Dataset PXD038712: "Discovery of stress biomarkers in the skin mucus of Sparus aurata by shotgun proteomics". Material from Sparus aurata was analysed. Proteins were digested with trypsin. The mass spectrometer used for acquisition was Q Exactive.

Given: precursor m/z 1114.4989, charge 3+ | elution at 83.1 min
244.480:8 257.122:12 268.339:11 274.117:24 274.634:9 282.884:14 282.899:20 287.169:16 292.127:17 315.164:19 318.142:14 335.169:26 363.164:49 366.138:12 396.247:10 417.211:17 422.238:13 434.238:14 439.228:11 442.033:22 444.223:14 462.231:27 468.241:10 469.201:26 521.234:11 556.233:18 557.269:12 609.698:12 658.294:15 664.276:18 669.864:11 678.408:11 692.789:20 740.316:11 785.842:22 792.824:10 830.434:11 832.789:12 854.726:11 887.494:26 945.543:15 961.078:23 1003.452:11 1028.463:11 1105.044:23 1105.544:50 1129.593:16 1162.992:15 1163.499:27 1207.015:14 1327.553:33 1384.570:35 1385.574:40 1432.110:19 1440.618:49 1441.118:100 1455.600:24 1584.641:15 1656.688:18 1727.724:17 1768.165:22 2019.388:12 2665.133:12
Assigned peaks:
521.23	y4
658.29	y5 +H
1327.55	y11
664.28	y11^2
1384.57	y12 +G
692.79	y12^2
1455.60	y13 +A
1584.64	y14 +E
792.82	y14^2
1162.99	y22^2
1440.62	y27^2
292.13	b3 +FSG
363.16	b4 +A
462.23	b5 +V
1432.11	y27-NH3^2
274.12	b3-H2O
444.22	b5-H2O
335.17	a4
434.24	a5
315.16	int(SGAV)
468.24	int(PSPVS)
469.20	int(PQQD)
556.23	int(PQQDS)
557.27	int(PVSMAA)
1163.50	y22^2 M+1
1385.57	y12 M+1
1441.12	y27^2 M+1
Best candidate: FSGAVPQQDSPSPVSMAAEAGPGQEEEHENMK
Match confidence: very likely, 90%
Intensity explained: 55%
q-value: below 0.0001
From protein: Formin homology 2 domain containing 1 (FHOD1, A0A671UNB2)
Location: 1240-1271
Protein's organism: Sparus aurata
Precursor neutral mass: 3340.475 Da
Residues the ladder does not order: F1-G3, P6-S10, P11-A18, P22-E27, E29-K32